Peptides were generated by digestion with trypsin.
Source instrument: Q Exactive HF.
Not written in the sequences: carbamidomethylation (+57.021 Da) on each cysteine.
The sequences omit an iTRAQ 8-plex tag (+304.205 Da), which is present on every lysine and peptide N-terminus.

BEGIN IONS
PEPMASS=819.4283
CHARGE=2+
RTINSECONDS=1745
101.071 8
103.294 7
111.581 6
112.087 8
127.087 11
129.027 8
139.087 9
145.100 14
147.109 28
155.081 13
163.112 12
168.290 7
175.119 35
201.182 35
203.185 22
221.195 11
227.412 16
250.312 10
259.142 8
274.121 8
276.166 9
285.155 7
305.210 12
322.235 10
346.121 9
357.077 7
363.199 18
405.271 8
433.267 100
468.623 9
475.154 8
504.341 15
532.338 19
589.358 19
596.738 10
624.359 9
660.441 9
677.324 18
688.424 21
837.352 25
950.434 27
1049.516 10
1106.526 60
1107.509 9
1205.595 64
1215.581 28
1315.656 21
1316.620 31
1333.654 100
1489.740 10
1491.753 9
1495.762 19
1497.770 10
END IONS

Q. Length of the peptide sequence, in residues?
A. Number of residues: 12.

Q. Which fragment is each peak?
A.
y1 175.119
y2 276.166
y3 363.199
y6 677.324
y7 837.352
y8 950.434
y9 1049.516
y10 1106.526
y11 1205.595
b1 433.267
b2 532.338
b3 589.358
b4 688.424
y2-NH3 259.142
a1 405.271
a2 504.341
internal-IC 274.121
internal-CGQ 346.121
immonium Q 101.071
immonium R-NH3 112.087
intact tag 305.210

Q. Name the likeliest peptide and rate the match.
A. {"QVGVICGQESTR": "99%"}

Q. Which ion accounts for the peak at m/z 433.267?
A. m/z 433.267 is due to b1, that is, the first residue (Q), charge 1+.

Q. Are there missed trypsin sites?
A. Missed cleavages: none.

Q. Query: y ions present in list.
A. y1, y2, y3, y6, y7, y8, y9, y10 and y11.

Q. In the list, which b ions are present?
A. b1, b2, b3 and b4.